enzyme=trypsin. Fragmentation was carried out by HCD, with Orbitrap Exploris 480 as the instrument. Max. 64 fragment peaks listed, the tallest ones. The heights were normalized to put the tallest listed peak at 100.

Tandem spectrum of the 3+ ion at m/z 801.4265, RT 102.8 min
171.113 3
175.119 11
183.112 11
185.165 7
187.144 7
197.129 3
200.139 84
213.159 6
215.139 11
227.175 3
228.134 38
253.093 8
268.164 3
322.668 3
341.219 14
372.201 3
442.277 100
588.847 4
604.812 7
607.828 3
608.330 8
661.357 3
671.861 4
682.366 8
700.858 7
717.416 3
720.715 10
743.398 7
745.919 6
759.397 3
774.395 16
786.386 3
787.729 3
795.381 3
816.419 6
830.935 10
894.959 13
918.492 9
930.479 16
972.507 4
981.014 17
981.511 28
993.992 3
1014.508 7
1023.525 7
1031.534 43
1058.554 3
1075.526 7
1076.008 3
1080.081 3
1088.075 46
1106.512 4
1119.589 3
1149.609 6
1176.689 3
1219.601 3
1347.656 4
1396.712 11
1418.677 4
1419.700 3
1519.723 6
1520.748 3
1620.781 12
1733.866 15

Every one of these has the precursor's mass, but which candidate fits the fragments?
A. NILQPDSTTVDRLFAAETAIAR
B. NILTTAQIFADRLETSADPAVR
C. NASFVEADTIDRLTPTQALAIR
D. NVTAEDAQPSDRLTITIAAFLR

B
Looking at matched b and y ions, we get 5 for A, 14 for B, 1 for C and 1 for D.

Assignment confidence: firm, 99%
Interpreted peaks:
ion	m/z
int. AV	171.113
y_1	175.119
int. LT-CO	187.144
int. LT-H2O	197.129
a_2	200.139
int. LT	215.139
int. IL	227.175
b_2	228.134
int. PAV	268.164
b_3	341.219
y_4	442.277
y_11 2+	607.828
y_13 2+	700.858
y_14 2+	774.395
y_8	816.419
y_15 2+	830.935
y_16 2+	894.959
y_17 2+	930.479
y_19 2+	1031.534
y_10	1058.554
y_20 2+	1088.075